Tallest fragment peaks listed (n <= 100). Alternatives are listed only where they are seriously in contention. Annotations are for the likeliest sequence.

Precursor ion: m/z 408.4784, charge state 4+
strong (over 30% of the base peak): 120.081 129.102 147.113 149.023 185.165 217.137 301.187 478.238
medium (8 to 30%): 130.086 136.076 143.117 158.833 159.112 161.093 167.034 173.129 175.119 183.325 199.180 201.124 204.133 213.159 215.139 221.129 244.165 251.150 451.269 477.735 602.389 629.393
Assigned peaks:
147.113: y1
204.133: y2
301.187: y3
477.735: y9^2
251.150: b2
451.269: b4
129.102: y1-H2O
130.086: y1-NH3
Possible sequences: {"IHTVLISTQHAEPGK": "90%"}
Mods: none
Formula: C72H119N21O22
Intensity explained: 27%
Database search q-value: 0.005
Protein: methionine adenosyltransferase (AMS1, B8BY55)
Protein positions: 198-212

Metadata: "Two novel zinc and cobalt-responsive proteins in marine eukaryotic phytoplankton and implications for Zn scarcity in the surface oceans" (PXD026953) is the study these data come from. Protease for the digest: trypsin. Source instrument: Q Exactive.